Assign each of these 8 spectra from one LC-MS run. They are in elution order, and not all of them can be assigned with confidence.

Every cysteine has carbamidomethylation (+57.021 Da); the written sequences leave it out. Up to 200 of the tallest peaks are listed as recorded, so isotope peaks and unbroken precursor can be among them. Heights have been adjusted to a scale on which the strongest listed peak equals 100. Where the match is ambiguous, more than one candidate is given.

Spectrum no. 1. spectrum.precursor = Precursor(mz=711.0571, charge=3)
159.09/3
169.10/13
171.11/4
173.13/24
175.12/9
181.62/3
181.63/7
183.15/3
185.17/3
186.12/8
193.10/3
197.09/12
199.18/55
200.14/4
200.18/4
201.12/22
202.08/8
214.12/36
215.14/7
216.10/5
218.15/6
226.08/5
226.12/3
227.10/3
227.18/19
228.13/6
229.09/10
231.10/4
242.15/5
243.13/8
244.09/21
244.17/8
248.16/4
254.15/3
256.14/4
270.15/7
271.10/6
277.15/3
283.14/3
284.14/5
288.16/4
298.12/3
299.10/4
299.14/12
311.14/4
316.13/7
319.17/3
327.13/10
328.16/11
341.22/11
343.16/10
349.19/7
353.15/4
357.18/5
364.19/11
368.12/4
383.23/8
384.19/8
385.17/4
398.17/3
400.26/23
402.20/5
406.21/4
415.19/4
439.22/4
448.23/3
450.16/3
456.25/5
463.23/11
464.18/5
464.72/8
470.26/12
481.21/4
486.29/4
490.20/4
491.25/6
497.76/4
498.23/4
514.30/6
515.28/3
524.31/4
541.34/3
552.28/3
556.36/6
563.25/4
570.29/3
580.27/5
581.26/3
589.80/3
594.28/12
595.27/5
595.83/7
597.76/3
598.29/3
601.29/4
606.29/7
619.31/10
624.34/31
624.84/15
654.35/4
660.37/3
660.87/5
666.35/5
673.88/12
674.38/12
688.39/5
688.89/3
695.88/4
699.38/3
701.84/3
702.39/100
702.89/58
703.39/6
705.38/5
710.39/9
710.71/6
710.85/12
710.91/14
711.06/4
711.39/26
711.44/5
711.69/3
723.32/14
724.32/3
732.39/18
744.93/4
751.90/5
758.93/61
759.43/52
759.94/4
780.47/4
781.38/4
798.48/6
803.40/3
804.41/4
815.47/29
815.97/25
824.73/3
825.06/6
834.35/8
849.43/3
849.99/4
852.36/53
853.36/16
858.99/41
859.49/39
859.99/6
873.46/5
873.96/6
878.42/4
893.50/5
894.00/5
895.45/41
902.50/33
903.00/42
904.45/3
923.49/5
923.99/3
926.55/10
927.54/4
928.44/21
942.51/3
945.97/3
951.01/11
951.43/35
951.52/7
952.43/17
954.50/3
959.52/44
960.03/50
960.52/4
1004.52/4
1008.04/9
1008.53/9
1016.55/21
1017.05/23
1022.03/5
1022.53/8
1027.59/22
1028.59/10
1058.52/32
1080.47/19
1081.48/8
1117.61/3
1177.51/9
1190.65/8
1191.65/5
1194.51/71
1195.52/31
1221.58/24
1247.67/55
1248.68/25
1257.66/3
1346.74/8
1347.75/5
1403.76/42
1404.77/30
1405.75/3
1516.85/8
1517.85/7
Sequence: VNNSSLIGVGYTQT[Formyl]LRPGVK (fairly confident)
Source protein: Non-selective voltage-gated ion channel VDAC2 (Vdac2, G3GWR2)
Neutral mass: 2130.149 Da
Peak labels:
mz,ion
171.11,internal IG
173.13,internal SL-CO
186.12,a(2)
197.09,b(2)-NH3
199.18,internal LI-CO
200.18,internal LI-CO iso1
201.12,internal SL
202.08,internal NS
214.12,b(2)
215.14,internal T[Formyl]L-CO
227.18,internal LI
229.09,internal NN
243.13,internal T[Formyl]L
254.15,internal PGV
270.15,internal SSL-H2O
288.16,internal SSL
298.12,internal NNS-H2O
311.14,b(3)-NH3
316.13,internal NNS
328.16,b(3)
383.23,y(4)-NH3
398.17,b(4)-NH3
400.26,y(4)
402.20,internal NSSL
415.19,b(4)
514.30,y(9)^2+
556.36,y(5)
595.83,y(10)^2+
598.29,b(6)-NH3
624.34,y(11)^2+
624.84,y(11)^2+ iso1
673.88,y(12)^2+
674.38,y(12)^2+ iso1
702.39,y(13)^2+
702.89,y(13)^2+ iso1
703.39,y(13)^2+ iso2
705.38,precursor-NH3^3+
758.93,y(14)^2+
759.43,y(14)^2+ iso1
759.94,y(14)^2+ iso2
780.47,y(7)-H2O
798.48,y(7)
815.47,y(15)^2+
815.97,y(15)^2+ iso1
858.99,y(16)^2+
859.49,y(16)^2+ iso1
859.99,y(16)^2+ iso2
893.50,y(17)-H2O^2+
894.00,y(17)-H2O^2+ iso1
902.50,y(17)^2+
903.00,y(17)^2+ iso1
923.49,b(10)-H2O
926.55,y(8)
927.54,y(8) iso1
951.01,y(18)-NH3^2+
951.52,y(18)-NH3^2+ iso1
959.52,y(18)^2+
960.03,y(18)^2+ iso1
960.52,y(18)^2+ iso2
1008.04,y(19)-NH3^2+
1008.53,y(19)-NH3^2+ iso1
1016.55,y(19)^2+
1017.05,y(19)^2+ iso1
1027.59,y(9)
1028.59,y(9) iso1
1190.65,y(10)
1191.65,y(10) iso1
1247.67,y(11)
1248.68,y(11) iso1
1346.74,y(12)
1347.75,y(12) iso1
1403.76,y(13)
1404.77,y(13) iso1
1516.85,y(14)
1517.85,y(14) iso1

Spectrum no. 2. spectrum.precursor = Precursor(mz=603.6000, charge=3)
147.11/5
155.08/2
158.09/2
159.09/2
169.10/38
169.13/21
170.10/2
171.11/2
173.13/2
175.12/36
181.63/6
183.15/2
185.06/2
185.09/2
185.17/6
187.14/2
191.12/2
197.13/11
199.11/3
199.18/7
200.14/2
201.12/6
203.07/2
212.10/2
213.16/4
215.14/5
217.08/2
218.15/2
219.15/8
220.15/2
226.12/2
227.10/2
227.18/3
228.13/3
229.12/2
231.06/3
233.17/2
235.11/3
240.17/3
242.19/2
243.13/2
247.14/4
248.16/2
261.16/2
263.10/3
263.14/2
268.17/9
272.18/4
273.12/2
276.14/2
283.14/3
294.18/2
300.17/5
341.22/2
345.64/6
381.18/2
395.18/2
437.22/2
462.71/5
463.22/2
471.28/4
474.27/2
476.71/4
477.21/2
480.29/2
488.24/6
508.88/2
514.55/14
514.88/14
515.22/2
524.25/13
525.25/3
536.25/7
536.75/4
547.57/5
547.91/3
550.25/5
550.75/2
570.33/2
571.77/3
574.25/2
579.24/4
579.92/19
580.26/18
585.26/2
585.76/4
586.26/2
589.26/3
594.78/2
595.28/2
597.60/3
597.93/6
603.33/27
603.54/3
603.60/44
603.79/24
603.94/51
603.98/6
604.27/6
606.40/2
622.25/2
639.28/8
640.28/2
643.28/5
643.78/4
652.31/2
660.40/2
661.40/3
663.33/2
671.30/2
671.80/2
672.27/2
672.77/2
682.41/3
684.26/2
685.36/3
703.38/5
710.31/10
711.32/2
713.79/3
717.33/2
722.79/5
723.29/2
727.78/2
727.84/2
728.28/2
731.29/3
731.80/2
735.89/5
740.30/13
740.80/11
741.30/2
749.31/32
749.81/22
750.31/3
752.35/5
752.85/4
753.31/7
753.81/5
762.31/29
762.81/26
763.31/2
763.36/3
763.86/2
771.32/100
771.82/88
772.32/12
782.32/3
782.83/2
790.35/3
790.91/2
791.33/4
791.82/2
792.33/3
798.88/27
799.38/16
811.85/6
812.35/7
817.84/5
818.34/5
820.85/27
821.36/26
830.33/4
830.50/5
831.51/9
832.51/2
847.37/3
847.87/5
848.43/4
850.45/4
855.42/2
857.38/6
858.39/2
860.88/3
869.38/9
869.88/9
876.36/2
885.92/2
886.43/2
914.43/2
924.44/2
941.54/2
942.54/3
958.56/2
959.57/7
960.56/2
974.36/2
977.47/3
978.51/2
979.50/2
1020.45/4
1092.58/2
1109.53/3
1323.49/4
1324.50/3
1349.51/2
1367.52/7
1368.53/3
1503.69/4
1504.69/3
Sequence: APVPTGEVYFADSFDR + a calcium ion in place of two protons (+37.947 Da) (site open) (fairly confident)
Neutral mass: 1807.778 Da
Peak labels:
mz,ion
158.09,y(1)-NH3
169.10,b(2)
169.13,internal PV-CO
170.10,b(2) iso1
171.11,internal PT-CO
175.12,y(1)
185.06,internal DS-H2O
197.13,internal PV
199.11,internal PT
203.07,internal DS
235.11,internal SF
240.17,a(3)
263.10,internal FD
263.14,internal VY
268.17,b(3)
273.12,y(2)-NH3
294.18,internal PVP
437.22,y(3)
514.55,y(13)^3+
514.88,y(13)^3+ iso1
515.22,y(13)^3+ iso2
524.25,y(4)
525.25,y(4) iso1
547.57,y(14)^3+
547.91,y(14)^3+ iso1
579.92,y(15)^3+
580.26,y(15)^3+ iso1
597.60,precursor-H2O^3+
597.93,precursor-NH3^3+
603.60,precursor^3+
603.94,precursor^3+ iso1
604.27,precursor^3+ iso2
622.25,y(5)-NH3
639.28,y(5)
640.28,y(5) iso1
672.27,y(11)^2+
672.77,y(11)^2+ iso1
710.31,y(6)
711.32,y(6) iso1
713.79,y(12)-H2O^2+
722.79,y(12)^2+
723.29,y(12)^2+ iso1
762.31,y(13)-H2O^2+
762.81,y(13)-H2O^2+ iso1
763.31,y(13)-H2O^2+ iso2
771.32,y(13)^2+
771.82,y(13)^2+ iso1
772.32,y(13)^2+ iso2
811.85,y(14)-H2O^2+
812.35,y(14)-H2O^2+ iso1
820.85,y(14)^2+
821.36,y(14)^2+ iso1
857.38,y(7)
858.39,y(7) iso1
869.38,y(15)^2+
869.88,y(15)^2+ iso1
1020.45,y(8)

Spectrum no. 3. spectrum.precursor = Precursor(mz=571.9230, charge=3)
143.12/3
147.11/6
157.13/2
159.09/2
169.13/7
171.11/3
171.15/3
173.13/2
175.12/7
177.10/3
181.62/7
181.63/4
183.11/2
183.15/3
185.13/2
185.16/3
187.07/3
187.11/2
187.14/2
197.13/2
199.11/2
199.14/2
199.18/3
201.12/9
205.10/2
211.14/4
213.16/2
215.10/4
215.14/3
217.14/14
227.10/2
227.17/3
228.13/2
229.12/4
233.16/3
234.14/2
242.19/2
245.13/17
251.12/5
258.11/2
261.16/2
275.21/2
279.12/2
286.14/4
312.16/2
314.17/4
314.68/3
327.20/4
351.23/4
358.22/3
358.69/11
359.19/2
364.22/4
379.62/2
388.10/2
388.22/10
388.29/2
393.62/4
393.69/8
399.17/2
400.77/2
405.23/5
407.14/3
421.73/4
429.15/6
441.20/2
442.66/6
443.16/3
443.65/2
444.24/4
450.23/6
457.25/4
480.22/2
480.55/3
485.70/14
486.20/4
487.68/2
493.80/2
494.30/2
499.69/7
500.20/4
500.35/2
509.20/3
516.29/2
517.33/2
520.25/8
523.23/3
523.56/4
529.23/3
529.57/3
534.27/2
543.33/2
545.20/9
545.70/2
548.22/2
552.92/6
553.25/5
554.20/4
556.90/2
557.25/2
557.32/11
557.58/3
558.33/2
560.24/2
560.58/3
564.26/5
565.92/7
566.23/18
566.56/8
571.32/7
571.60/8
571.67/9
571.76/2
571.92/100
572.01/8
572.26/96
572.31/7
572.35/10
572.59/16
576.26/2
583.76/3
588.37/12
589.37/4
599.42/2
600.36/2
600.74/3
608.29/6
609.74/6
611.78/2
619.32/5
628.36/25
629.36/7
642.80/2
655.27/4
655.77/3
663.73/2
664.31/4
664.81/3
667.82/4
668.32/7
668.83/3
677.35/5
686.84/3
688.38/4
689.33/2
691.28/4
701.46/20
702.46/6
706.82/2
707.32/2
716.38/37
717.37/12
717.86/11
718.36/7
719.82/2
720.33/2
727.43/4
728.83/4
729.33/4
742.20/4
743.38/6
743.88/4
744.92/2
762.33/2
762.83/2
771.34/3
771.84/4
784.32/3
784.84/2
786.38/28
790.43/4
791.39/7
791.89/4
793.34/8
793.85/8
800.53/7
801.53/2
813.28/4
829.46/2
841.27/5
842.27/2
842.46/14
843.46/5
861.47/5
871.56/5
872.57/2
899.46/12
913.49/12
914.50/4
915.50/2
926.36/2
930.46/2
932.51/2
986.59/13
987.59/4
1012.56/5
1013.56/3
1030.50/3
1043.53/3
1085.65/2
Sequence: GAEEMETVIPVDVMR, carrying a calcium ion in place of two protons (+37.947 Da) at an undetermined site (fairly confident)
Source protein: protein deglycase (Park7, G3IEU2)
Neutral mass: 1712.747 Da
Peak labels:
mz,ion
175.12,y(1)
258.11,b(3)
358.69,y(6)^2+
359.19,y(6)^2+ iso1
405.23,y(3)
520.25,y(4)
529.23,y(13)^3+
529.57,y(13)^3+ iso1
552.92,y(14)^3+
553.25,y(14)^3+ iso1
565.92,precursor-H2O^3+
571.92,precursor^3+
572.26,precursor^3+ iso1
572.59,precursor^3+ iso2
619.32,y(5)
664.31,y(11)^2+
664.81,y(11)^2+ iso1
716.38,y(6)
717.37,y(6) iso1
719.82,y(12)-H2O^2+
720.33,y(12)-H2O^2+ iso1
728.83,y(12)^2+
729.33,y(12)^2+ iso1
784.84,y(13)-NH3^2+
793.34,y(13)^2+
793.85,y(13)^2+ iso1
829.46,y(7)

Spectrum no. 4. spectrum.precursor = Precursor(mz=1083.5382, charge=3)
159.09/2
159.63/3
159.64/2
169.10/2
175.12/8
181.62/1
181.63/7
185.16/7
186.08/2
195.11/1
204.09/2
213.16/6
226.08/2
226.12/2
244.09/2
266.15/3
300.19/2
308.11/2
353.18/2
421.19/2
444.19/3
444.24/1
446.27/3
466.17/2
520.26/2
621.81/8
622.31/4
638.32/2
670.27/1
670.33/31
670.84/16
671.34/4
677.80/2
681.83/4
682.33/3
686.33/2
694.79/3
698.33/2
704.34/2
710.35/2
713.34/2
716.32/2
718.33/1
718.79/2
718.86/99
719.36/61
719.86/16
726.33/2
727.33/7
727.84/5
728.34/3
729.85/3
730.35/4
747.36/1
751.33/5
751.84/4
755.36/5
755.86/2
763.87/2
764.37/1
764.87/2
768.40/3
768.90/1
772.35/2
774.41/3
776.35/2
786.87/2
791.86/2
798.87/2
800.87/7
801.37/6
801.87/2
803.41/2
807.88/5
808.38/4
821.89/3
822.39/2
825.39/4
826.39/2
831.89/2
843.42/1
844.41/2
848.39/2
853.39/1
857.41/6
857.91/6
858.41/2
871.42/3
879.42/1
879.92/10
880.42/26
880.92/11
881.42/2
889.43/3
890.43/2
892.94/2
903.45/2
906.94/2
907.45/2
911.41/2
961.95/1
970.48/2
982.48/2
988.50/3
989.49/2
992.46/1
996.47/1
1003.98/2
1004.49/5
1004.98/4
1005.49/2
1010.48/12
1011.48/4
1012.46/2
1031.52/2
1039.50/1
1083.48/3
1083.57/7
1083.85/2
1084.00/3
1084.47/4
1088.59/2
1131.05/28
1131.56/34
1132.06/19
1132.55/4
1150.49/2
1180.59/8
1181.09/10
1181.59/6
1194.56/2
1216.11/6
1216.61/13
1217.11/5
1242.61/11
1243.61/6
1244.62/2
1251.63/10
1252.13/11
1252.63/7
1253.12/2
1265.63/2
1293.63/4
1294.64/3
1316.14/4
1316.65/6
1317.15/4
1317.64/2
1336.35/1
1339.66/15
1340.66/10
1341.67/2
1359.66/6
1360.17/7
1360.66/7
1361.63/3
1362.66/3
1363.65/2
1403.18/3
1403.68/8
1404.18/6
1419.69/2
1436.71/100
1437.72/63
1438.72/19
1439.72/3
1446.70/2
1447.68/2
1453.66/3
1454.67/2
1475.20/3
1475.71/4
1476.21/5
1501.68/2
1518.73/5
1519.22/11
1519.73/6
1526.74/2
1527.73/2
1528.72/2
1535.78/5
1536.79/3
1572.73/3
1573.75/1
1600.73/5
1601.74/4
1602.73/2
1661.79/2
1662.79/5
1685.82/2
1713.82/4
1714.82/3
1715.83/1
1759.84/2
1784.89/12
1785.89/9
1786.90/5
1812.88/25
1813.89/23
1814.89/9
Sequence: not identified
Neutral mass: 3247.593 Da

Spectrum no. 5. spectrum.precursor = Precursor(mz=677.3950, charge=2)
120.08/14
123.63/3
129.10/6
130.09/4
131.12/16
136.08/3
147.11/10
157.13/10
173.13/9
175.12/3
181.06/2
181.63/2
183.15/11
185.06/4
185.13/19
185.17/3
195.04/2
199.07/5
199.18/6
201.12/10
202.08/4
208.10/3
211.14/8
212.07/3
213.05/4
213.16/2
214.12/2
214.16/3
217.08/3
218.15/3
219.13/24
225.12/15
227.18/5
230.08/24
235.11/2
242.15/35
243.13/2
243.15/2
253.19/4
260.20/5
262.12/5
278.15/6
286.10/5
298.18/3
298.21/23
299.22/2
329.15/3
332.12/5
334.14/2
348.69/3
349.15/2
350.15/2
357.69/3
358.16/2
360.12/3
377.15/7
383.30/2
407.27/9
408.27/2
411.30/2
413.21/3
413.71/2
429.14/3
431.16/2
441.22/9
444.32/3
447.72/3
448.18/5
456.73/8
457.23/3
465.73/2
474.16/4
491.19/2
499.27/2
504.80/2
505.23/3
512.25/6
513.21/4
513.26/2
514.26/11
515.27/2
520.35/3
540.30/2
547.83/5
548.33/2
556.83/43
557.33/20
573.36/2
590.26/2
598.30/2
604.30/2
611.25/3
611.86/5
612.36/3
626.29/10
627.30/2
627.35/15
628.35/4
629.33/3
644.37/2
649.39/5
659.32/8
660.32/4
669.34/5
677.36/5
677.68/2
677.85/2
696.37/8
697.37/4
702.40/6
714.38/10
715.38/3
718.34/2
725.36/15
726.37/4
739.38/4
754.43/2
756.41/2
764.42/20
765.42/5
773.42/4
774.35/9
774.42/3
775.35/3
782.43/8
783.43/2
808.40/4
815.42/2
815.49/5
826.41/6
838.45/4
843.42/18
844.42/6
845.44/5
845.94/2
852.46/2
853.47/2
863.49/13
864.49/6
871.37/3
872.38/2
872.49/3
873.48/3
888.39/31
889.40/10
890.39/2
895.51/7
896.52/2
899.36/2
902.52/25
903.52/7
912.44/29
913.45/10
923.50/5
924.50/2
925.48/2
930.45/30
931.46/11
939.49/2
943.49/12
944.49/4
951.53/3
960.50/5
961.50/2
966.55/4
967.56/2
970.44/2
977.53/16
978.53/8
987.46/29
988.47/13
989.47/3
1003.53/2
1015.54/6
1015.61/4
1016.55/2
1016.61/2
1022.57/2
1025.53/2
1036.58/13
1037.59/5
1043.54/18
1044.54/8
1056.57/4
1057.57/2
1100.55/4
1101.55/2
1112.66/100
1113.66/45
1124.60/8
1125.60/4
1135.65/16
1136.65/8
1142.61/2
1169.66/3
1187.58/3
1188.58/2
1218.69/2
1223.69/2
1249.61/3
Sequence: ALLLPDHYLVTV (leaning)
Neutral mass: 1352.775 Da
Peak labels:
mz,ion
136.08,imm(Y)
157.13,a(2)
185.13,b(2)
201.12,y(2)-H2O
219.13,y(2)
298.21,b(3)
299.22,b(3) iso1
383.30,a(4)
411.30,b(4)
923.50,b(8)
924.50,b(8) iso1
925.48,y(8)-H2O
943.49,y(8)
944.49,y(8) iso1
1036.58,b(9)
1037.59,b(9) iso1
1056.57,y(9)
1057.57,y(9) iso1
1135.65,b(10)
1136.65,b(10) iso1
1169.66,y(10)
1218.69,b(11)-H2O

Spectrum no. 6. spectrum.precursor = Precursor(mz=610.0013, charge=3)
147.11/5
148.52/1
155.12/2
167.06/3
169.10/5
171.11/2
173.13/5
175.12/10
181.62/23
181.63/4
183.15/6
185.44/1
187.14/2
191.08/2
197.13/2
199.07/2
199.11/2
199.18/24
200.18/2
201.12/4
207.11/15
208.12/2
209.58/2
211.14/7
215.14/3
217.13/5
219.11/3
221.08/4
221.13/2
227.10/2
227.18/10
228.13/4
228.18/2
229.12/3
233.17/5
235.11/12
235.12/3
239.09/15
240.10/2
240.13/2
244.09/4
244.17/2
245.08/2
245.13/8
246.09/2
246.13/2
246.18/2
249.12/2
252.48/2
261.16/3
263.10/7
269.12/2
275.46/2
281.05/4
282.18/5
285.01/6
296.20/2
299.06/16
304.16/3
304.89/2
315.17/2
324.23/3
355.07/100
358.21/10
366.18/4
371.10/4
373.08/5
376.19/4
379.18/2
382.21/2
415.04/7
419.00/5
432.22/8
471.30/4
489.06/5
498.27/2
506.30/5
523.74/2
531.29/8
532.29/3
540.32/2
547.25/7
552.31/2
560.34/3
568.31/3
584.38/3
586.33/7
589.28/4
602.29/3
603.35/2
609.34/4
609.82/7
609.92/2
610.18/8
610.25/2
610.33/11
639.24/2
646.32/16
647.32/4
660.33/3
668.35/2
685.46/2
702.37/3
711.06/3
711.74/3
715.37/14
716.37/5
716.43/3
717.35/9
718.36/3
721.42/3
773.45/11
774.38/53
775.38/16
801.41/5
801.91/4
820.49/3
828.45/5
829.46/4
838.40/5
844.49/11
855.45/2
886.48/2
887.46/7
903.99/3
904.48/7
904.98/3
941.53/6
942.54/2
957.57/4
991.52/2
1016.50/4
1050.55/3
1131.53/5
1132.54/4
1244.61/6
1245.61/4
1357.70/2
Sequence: IIPFILDEIGADVQER (confident)
Source protein: Pyrroline-5-carboxylate reductase (Pycr2, G3HV63)
Neutral mass: 1826.982 Da
Cleavage: one end was not made by the enzyme
Peak labels:
mz,ion
175.12,y(1)
199.18,a(2)
200.18,a(2) iso1
227.18,b(2)
228.18,b(2) iso1
244.09,internal GAD
304.16,y(2)
324.23,b(3)
358.21,internal IPF
379.18,y(7)-NH3^2+
432.22,y(3)
471.30,b(4)
531.29,y(4)
532.29,y(4) iso1
584.38,b(5)
586.33,internal PFILD
646.32,y(5)
647.32,y(5) iso1
715.37,internal PFILDE
716.37,internal PFILDE iso1
717.35,y(6)
718.36,y(6) iso1
774.38,y(7)
775.38,y(7) iso1
801.41,y(14)^2+
801.91,y(14)^2+ iso1
887.46,y(8)
941.53,b(8)
942.54,b(8) iso1
1016.50,y(9)
1131.53,y(10)
1132.54,y(10) iso1
1244.61,y(11)
1245.61,y(11) iso1
1357.70,y(12)

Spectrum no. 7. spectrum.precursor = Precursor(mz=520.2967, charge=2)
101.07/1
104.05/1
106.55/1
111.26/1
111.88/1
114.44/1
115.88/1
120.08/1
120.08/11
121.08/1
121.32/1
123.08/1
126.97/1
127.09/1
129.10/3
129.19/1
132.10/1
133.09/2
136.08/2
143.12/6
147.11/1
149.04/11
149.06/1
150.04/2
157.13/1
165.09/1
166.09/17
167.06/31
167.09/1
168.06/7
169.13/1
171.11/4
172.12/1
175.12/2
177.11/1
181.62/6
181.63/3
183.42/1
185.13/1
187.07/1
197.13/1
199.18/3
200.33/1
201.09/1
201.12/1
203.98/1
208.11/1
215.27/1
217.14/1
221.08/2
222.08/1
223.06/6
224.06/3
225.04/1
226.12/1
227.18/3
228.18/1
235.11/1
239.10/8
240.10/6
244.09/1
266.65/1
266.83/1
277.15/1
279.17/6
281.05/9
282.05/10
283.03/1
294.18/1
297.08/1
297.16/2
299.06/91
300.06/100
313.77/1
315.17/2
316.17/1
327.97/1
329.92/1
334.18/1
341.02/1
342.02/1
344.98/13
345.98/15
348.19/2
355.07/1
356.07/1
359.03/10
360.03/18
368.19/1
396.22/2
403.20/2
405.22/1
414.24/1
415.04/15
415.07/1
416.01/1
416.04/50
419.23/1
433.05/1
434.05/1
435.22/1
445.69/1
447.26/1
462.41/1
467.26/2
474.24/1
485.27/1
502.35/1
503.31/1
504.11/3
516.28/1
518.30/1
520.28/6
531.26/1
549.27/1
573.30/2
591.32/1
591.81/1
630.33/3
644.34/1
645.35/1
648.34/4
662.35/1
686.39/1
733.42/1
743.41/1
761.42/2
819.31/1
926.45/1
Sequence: AVGSVAYLLF (fairly confident)
Neutral mass: 1038.579 Da
Cleavage: one end was not made by the enzyme
Peak labels:
mz,ion
120.08,imm(F)
121.08,imm(F) iso1
136.08,imm(Y)
143.12,a(2)
166.09,y(1)
167.09,y(1) iso1
171.11,b(2)
172.12,b(2) iso1
279.17,y(2)
297.16,b(4)-H2O
315.17,b(4)
316.17,b(4) iso1
396.22,b(5)-H2O
414.24,b(5)
467.26,b(6)-H2O
485.27,b(6)
630.33,b(7)-H2O
648.34,b(7)
733.42,a(8)
743.41,b(8)-H2O
761.42,b(8)

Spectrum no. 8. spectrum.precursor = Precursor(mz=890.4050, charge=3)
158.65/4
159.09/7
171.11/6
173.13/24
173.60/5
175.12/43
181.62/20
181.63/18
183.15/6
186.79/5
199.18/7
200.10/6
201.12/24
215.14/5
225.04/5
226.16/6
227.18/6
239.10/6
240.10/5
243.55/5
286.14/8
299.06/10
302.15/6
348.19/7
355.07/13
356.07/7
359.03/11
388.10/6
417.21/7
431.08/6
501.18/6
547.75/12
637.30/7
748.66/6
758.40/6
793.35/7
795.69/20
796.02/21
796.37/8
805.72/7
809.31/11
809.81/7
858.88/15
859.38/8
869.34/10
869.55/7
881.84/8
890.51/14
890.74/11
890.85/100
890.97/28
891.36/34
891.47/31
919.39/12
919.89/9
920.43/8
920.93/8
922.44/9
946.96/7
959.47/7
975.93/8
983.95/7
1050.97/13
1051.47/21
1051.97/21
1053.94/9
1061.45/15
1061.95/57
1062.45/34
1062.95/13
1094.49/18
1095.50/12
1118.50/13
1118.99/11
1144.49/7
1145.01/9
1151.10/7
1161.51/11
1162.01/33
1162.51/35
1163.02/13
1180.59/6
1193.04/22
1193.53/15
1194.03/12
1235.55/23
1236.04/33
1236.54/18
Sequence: SLFSLGDIVEFGCQPGFMMAGNNR + a sodium ion in place of a proton (+21.982 Da) (site open) (tentative)
Neutral mass: 2668.193 Da
Peak labels:
mz,ion
173.13,a(2)
175.12,y(1)
201.12,b(2)
286.14,internal LGD
302.15,internal PGF
348.19,b(3)
417.21,b(4)-H2O
547.75,y(10)^2+
793.35,y(7)
869.34,y(15)^2+
1061.45,y(19)^2+
1094.49,y(10)
1095.50,y(10) iso1
1161.51,y(21)^2+

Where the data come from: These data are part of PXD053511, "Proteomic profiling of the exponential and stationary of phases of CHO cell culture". Taxonomy: Cricetulus griseus. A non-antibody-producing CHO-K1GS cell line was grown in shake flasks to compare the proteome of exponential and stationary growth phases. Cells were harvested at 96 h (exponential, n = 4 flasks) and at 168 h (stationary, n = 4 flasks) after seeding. Sample details: strain: CHO-K1GS (non-antibody producing); material: cell pellet; medium: CD FortiCHO with 4 mM L-glutamine; treatment: cycloheximide before harvest; dose: 100 µg/ml for 5 min; time: 96 h (exponential phase). The proteins were cleaved with trypsin. Tandem mass spectra were obtained on Orbitrap Eclipse by means of HCD fragmentation.